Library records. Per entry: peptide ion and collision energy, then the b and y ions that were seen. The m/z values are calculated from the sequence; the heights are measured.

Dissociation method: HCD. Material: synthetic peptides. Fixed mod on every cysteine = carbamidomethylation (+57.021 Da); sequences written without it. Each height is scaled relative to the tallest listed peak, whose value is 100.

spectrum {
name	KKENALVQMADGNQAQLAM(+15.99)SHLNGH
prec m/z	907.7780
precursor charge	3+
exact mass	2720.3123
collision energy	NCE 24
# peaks
{129.102, 23} b2^2+
{156.077, 81} y1
{213.098, 26} y2
{257.197, 13} b2
{327.141, 29} y3
{440.225, 13} y4
{571.320, 19} b5
{577.284, 23} y5
{597.788, 23} y11^2+
{643.332, 13} b12^2+
{661.817, 23} y12^2+
{664.316, 29} y6
{684.404, 23} b6
{700.354, 19} b13^2+
{747.349, 65} y14^2+
{764.383, 84} b14^2+
{783.472, 45} b7
{799.901, 61} b15^2+
{811.352, 35} y7
{840.381, 35} y16^2+
{863.931, 84} b16^2+
{882.389, 81} y8
{905.902, 29} y17^2+
{911.531, 26} b8
{920.473, 100} b17^2+
{955.991, 32} b18^2+
{969.931, 23} y18^2+
{995.473, 45} y9
{1019.465, 19} y19^2+
{1029.509, 26} b19^2+
{1113.609, 16} b10
{1123.531, 26} y10
{1141.554, 19} b21^2+
{1194.568, 35} y11
{1228.635, 23} b11
}

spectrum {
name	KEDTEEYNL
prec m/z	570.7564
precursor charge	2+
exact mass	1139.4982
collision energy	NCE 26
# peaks
{132.102, 27} y1
{246.145, 29} y2
{258.145, 1} b2
{366.656, 3} b6^2+
{373.172, 7} b3
{409.208, 5} y3
{448.188, 3} b7^2+
{474.219, 4} b4
{505.209, 3} b8^2+
{603.262, 20} b5
{732.305, 100} b6
{895.368, 66} b7
{1009.411, 49} b8
}

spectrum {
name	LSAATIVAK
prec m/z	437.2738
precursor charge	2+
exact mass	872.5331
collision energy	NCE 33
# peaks
{147.113, 25} y1
{201.123, 36} b2
{218.150, 33} y2
{272.160, 4} b3
{317.218, 55} y3
{343.198, 4} b4
{430.302, 16} y4
{444.245, 19} b5
{531.350, 28} y5
{602.387, 43} y6
{673.424, 73} y7
{760.456, 100} y8
}

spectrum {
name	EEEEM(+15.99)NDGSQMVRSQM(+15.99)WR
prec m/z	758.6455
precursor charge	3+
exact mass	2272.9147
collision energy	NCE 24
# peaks
{175.119, 7} y1
{259.092, 20} b2
{388.135, 6} b3
{440.216, 20} y6^2+
{489.751, 11} y7^2+
{517.178, 6} b4
{555.271, 17} y8^2+
{619.300, 13} y9^2+
{662.816, 18} y10^2+
{691.327, 97} y11^2+
{723.324, 9} y5
{748.840, 68} y12^2+
{805.862, 100} y13^2+
{879.379, 71} y14^2+
{943.901, 51} y15^2+
{1008.422, 48} y16^2+
}

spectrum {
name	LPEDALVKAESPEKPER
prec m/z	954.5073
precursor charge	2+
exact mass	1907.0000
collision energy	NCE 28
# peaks
{175.119, 17} y1
{401.214, 29} y3
{526.251, 31} b5
{529.309, 18} y4
{585.809, 10} y10^2+
{639.335, 34} b6
{727.404, 41} y13^2+
{738.403, 37} b7
{755.405, 19} y6
{784.918, 23} y14^2+
{842.437, 39} y7
{849.439, 13} y15^2+
{897.965, 74} y16^2+
{937.535, 33} b9
{971.479, 45} y8
{1042.516, 84} y9
{1066.578, 23} b10
{1170.611, 100} y10
{1269.680, 50} y11
{1379.705, 14} b13
{1382.764, 17} y12
{1453.801, 12} y13
{1507.800, 22} b14
{1697.870, 19} y15
}